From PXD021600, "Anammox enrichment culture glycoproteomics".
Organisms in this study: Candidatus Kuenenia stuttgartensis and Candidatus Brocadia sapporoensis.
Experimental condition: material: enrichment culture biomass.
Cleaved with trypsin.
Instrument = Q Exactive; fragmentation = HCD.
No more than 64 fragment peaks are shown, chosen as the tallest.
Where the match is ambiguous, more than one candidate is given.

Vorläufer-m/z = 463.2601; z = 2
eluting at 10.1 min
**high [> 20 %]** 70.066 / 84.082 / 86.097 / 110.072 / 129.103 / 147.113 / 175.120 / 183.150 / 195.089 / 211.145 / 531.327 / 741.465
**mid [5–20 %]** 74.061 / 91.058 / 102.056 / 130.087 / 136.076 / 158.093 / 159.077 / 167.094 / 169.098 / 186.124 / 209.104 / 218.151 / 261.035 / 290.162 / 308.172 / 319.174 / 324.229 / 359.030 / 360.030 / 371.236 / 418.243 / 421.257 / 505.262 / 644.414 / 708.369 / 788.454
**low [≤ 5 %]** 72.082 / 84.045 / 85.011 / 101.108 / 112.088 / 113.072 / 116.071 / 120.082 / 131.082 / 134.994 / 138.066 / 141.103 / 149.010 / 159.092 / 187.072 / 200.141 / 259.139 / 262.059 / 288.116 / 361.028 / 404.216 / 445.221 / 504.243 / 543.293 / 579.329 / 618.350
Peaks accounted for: 147.113: y(1) +K; 218.151: y(2) +A; 404.216: y(4) +GE; 505.262: y(5) +T; 618.350: y(6) +L; 788.454: y(8) +GL; 195.089: b(2) +HG; 308.172: b(3) +L; 421.257: b(4) +L; 579.329: b(6) +TG; 708.369: b(7) +E; 129.103: y(1)-18; 130.087: y(1)-17; 200.141: y(2)-18; 167.094: a(2); 74.061: imm(T); 84.045: imm(E-18); 84.082: imm(K-17); 86.097: imm(L/I); 101.108: imm(K); 102.056: imm(E); 110.072: imm(H)
Match: HGLLTGEAK
Chance of being right: 0.99
Also possible: -
Modified residues: none
Elemental formula: C40H68N12O13
Calculated monoisotopic mass: 924.5029 Da
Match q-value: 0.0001
Observed mass: 924.506 Da
Order not shown by the fragments: none